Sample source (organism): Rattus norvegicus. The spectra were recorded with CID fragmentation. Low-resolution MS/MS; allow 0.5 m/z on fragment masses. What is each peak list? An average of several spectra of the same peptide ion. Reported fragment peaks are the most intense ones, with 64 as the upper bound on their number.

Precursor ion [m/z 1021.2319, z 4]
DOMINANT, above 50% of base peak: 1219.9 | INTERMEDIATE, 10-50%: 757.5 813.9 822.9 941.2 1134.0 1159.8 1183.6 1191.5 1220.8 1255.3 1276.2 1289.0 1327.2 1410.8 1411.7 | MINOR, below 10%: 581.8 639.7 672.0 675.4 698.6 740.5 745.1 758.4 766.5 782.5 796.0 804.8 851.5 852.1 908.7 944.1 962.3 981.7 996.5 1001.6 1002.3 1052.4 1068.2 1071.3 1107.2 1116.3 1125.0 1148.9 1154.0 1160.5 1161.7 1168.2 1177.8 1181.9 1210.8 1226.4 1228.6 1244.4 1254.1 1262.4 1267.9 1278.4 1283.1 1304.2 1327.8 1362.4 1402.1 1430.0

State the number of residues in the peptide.
Residues: 37.

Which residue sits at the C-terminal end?
R = arginine.

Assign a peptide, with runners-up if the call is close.
AFTSQASATM[Oxidation]HLPATIGDYTDFYSSLQHATNVGIM[Oxidation]FR
Assignment confidence: secure

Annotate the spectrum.
1134.0 -> y19++, 1191.5 -> y20++, 1219.9 -> y21++, 1276.2 -> y22++, 1362.4 -> y24++, 1410.8 -> y25++, 941.2 -> y25+++, 1107.2 -> y29+++, 1159.8 -> y31+++, 1183.6 -> y32+++, 1255.3 -> y34+++, 822.9 -> b16++, 1148.9 -> b32+++, 675.4 -> b7-H2O+, 1289.0 -> y35+++ or b24-NH3++

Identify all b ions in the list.
b16 and b32.

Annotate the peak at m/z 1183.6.
The peak at m/z 1183.6 is the ion y32+++, which here means the last 32 residues (ASATMHLPATIGDYTDFYSSLQHATNVGIMFR), charge 3+.

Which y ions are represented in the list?
y19, y20, y21, y22, y24, y25, y29, y31, y32 and y34.